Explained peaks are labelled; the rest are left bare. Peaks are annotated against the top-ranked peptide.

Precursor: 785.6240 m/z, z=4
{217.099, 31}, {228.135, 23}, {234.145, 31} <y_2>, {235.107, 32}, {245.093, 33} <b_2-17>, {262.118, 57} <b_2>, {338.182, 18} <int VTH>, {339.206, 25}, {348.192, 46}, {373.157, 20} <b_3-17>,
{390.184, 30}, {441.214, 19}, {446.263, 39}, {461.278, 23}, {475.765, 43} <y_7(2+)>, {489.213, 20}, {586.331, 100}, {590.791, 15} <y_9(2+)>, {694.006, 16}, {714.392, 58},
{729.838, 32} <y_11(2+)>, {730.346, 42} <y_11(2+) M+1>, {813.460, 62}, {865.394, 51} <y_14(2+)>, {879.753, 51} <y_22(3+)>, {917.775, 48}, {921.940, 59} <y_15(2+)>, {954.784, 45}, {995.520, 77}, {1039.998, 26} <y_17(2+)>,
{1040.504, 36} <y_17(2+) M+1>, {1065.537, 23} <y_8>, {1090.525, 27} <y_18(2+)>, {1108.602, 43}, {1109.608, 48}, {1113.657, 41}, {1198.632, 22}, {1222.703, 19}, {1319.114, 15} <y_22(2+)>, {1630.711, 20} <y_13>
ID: FNQLNEDVTHVIVGDYDDDVRQFWSK (99%)
Precursor mass error: -0.4 ppm
Intensity explained: 41%
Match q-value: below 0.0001
Organism: Mus musculus
Neutral mass: 3138.467 Da

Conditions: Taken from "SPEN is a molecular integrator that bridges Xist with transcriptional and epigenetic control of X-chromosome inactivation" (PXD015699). Sample: Mus musculus. Sample details: material: nuclear extract; extract: GFP-trap immunoprecipitate. Digestion enzyme: trypsin. Acquired on Q Exactive HF-X with HCD.